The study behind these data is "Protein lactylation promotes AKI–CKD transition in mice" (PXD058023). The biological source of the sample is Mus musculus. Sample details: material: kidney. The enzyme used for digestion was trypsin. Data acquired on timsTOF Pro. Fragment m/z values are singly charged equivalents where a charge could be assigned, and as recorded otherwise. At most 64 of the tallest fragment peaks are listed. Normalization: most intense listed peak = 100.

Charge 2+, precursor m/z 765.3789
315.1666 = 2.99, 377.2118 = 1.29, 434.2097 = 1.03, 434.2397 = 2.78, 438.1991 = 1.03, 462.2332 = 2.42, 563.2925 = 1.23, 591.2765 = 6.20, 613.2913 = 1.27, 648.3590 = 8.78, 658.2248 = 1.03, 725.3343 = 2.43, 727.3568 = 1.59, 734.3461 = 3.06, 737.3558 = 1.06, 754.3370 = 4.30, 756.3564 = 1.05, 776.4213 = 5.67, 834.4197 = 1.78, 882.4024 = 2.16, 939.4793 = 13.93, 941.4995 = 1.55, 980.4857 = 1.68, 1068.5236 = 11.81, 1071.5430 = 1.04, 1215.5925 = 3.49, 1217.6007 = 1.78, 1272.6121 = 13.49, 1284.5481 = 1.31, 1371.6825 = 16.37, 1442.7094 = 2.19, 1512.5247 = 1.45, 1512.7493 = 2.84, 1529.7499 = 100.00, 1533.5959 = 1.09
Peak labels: 648.3590 is y5, 776.4213 is y6 +Q, 939.4793 is y7 +Y, 1068.5236 is y8 +E, 1215.5925 is y9 +F, 1272.6121 is y10 +G, 1371.6825 is y11 +V, 1442.7094 is y12 +A, 315.1666 is b4, 462.2332 is b5 +F, 591.2765 is b6 +E, 754.3370 is b7 +Y, 882.4024 is b8 +Q, 434.2397 is a5, 1529.7499 is parent
Suggested sequence: SAVGFEYQGK[hydroxyisobutyryl]TEK (fairly confident)
Chemical formula: C68H104N16O24 | Mass error: +1.5 ppm | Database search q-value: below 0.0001 | Neutral mass: 1528.743 Da